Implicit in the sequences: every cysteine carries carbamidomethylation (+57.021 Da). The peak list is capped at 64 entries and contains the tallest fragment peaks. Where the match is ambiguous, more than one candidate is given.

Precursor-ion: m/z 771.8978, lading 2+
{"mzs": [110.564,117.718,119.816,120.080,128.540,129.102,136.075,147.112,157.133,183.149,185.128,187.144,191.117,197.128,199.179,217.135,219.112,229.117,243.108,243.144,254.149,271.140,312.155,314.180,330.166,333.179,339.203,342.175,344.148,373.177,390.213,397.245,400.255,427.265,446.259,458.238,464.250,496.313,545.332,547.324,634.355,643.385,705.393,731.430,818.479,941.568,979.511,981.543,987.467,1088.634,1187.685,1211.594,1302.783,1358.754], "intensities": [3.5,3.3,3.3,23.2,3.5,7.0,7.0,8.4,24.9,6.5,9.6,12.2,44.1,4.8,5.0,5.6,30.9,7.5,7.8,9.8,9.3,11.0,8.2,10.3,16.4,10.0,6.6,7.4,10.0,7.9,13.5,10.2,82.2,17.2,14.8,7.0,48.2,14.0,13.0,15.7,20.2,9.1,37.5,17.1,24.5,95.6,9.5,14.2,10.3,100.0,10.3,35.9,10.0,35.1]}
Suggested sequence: AFIDDYLASFPGVK
Confidence: confident, 99%
Formula: C74H107N15O21; Precursor mass error: +2.9 ppm; Explained intensity: 37%; Residues the ladder does not order: A1-F2, P11-V13
Identified fragments: 400.255 (y4), 191.117 (a2), 705.393 (y7), 1211.594 (y11), 219.112 (b2), 818.479 (y8), 120.080 (imm(F)), 634.355 (y6), 547.324 (y5), 981.543 (y9), 344.148 (internal IDD), 254.149 (internal PGV), 147.112 (y1), 136.075 (imm(Y)), 129.102 (y1-H2O)
Likely interfering peptide: ALGGGVFPISVVLADK, 2+, precursor 771.95. Ions: 185.128 (b2), 333.179 (y3), 446.259 (y4), 545.332 (y5), 731.430 (y7), 941.568 (y9), 1088.634 (y10)

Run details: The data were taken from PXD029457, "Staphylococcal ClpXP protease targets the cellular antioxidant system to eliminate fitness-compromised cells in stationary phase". Sample origin: Staphylococcus aureus. The proteins had been digested by trypsin. Acquired on Orbitrap Fusion Lumos.